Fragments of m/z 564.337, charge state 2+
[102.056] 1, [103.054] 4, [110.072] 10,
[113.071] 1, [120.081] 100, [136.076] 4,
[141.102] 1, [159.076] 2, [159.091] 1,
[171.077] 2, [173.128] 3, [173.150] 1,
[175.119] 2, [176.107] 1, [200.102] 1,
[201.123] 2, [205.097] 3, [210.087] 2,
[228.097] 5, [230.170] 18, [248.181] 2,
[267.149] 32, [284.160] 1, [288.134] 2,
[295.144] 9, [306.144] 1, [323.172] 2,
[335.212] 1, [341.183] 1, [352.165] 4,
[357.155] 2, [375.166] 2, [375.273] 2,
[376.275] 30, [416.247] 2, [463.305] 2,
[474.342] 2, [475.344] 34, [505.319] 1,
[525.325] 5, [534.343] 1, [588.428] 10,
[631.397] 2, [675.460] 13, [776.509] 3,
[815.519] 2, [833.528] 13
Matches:
1. FFGTSIVK[TMT6plex], probability 0.99
Monoisotopic mass: 1126.6589 Da | Explained intensity: 82% | Observed mass: 1126.659 Da
Fragment assignments:
[102.056] 1 [unknown], [103.054] 4 [unknown], [110.072] 10 [unknown],
[113.071] 1 [unknown], [120.081] 100 [F immonium], [136.076] 4 [unknown],
[141.102] 1 [unknown], [159.076] 2 [GT internal], [159.091] 1 [unknown],
[171.077] 2 [unknown], [173.128] 3 [SI-CO internal], [173.150] 1 [unknown],
[175.119] 2 [unknown], [176.107] 1 [unknown], [200.102] 1 [unknown],
[201.123] 2 [SI internal], [205.097] 3 [FG internal], [210.087] 2 [unknown],
[228.097] 5 [unknown], [230.170] 18 [tag ion], [248.181] 2 [unknown],
[267.149] 32 [a2], [284.160] 1 [unknown], [288.134] 2 [FGT-H2O internal],
[295.144] 9 [b2], [306.144] 1 [FGT internal], [323.172] 2 [unknown],
[335.212] 1 [unknown], [341.183] 1 [unknown], [352.165] 4 [b3],
[357.155] 2 [unknown], [375.166] 2 [unknown], [375.273] 2 [unknown],
[376.275] 30 [y1], [416.247] 2 [unknown], [463.305] 2 [unknown],
[474.342] 2 [unknown], [475.344] 34 [y2], [505.319] 1 [unknown],
[525.325] 5 [unknown], [534.343] 1 [unknown], [588.428] 10 [y3],
[631.397] 2 [unknown], [675.460] 13 [y4], [776.509] 3 [y5],
[815.519] 2 [y6-H2O], [833.528] 13 [y6]

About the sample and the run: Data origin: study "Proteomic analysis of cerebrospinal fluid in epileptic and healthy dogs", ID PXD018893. Species of origin: Canis lupus familiaris. Digestion: trypsin. The measurements were made on Q Exactive Plus.